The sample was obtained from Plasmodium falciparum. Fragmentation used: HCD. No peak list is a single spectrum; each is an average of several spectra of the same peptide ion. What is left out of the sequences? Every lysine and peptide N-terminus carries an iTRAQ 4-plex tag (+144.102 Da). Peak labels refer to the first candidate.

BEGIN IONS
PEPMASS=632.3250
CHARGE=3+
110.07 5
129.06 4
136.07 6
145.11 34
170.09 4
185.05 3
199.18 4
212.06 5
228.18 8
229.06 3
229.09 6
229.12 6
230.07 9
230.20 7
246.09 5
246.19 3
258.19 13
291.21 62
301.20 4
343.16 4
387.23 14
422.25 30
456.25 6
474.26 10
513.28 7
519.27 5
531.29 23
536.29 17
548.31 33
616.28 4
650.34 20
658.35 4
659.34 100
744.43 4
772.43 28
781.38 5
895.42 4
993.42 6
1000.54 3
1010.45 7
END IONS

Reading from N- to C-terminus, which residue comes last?
Residue: lysine (K).

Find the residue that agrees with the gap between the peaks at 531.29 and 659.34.
Subtraction gives 128.05, which matches the residue mass of glutamine (Q) (128.06).

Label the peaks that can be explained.
y1 = 291.21 | y2 = 422.25 | y3 = 536.29 | y4 = 650.34 | y5 = 781.38 | y6 = 895.42 | y7 = 1010.45 | b1 = 258.19 | b2 = 387.23 | b3 = 474.26 | b4 = 531.29 | b5 = 659.34 | b6 = 772.43 | b8 = 1000.54 | y3-17 = 519.27 | y7-17 = 993.42 | b3-18 = 456.25 | b4-18 = 513.28 | a1 = 230.20 | a6 = 744.43 | internal-NN = 229.09 | internal-ID = 229.12 | internal-DN = 230.07 | internal-NM = 246.09 | internal-IDN = 343.16 | whole tag = 145.11

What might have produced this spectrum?
IESGQIIDNMNNMK, almost certain